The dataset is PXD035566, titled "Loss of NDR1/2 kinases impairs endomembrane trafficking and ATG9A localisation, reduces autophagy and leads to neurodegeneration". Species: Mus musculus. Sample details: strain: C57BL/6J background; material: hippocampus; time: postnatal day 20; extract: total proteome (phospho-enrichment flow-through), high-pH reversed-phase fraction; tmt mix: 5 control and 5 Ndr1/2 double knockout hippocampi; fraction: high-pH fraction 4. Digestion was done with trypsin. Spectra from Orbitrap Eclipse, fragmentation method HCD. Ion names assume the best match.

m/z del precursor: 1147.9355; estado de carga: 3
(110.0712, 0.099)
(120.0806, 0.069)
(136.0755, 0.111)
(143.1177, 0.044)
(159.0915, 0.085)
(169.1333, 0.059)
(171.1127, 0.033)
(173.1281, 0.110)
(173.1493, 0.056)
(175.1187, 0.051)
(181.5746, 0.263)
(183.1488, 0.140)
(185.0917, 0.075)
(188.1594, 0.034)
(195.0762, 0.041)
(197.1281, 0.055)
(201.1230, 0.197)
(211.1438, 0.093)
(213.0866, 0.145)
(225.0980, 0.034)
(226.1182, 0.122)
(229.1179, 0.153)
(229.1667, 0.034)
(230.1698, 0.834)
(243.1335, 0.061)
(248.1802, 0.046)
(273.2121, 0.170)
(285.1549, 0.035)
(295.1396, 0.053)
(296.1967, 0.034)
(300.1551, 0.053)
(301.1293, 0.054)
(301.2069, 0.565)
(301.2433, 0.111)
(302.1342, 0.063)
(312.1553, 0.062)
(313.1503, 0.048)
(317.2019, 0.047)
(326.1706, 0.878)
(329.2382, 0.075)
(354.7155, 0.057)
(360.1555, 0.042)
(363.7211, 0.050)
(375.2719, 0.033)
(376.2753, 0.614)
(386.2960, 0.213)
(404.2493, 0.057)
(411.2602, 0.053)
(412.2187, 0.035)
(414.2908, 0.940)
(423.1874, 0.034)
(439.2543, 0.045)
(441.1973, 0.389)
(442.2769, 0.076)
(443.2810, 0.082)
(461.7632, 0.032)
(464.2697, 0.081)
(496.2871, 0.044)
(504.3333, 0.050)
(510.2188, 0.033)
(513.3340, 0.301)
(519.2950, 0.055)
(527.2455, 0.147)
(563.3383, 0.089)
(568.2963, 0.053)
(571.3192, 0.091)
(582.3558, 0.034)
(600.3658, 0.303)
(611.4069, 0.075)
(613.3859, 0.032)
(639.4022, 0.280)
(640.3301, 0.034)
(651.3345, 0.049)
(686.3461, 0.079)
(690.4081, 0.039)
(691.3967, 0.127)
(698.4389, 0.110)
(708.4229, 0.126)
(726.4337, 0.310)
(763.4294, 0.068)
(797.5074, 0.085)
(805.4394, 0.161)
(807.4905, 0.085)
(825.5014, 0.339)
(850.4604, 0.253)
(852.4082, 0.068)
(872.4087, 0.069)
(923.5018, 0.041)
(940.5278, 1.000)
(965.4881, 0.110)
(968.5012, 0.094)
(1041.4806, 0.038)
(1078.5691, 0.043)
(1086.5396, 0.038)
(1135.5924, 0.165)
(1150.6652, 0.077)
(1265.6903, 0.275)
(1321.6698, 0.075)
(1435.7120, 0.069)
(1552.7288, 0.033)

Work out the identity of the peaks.
376.2753 is y1 +K[TMT6plex], 513.3340 is y2 +H, 600.3658 is y3 +S, 763.4294 is y4 +Y, 850.4604 is y5 +S, 965.4881 is y6 +D, 1078.5691 is y7 +L, 1135.5924 is y8 +G, 568.2963 is y8^2, 1321.6698 is y9 +W, 1435.7120 is y10 +N, 301.2069 is b1 +[TMT6plex]-A, 414.2908 is b2 +L, 639.4022 is b4 +PQ, 726.4337 is b5 +S, 825.5014 is b6 +V, 940.5278 is b7 +D, 1150.6652 is b9 +PL, 1265.6903 is b10 +D, 582.3558 is y3-18, 708.4229 is b5-18, 807.4905 is b6-18, 923.5018 is b7-17, 273.2121 is a1, 386.2960 is a2, 611.4069 is a4, 698.4389 is a5, 797.5074 is a6, 143.1177 is internal-AV-28, 171.1127 is internal-AV, 173.1281 is internal-TV-28, 183.1488 is internal-LP-28, 185.0917 is internal-DP-28, 201.1230 is internal-TV, 211.1438 is internal-LP, 213.0866 is internal-DP, 225.0980 is internal-SH, 226.1182 is internal-PQ, 229.1179 is internal-LD, 243.1335 is internal-IE, 285.1549 is internal-AVN, 295.1396 is internal-PQS-18, 300.1551 is internal-VEA, 301.1293 is internal-NW, 302.1342 is internal-SVD, 312.1553 is internal-VDP, 313.1503 is internal-PQS, 326.1706 is internal-DPL, 412.2187 is internal-PQSV, 439.2543 is internal-PLDI, 441.1973 is internal-DPLD, 527.2455 is internal-PQSVD, 110.0712 is immonium H, 136.0755 is immonium Y, 159.0915 is immonium W, 230.1698 is tag ion

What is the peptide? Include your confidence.
[TMT6plex]-ALPQSVDPLDIETVEAVNWGLDSYSHK[TMT6plex] [confident, 99%]

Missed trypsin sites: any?
It has none.

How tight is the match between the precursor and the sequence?
Error in ppm: -0.7 (calculated m/z 1147.9363).

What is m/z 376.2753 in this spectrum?
The peak at m/z 376.2753 is assigned to y1, which represents the last residue (K), charge 1+.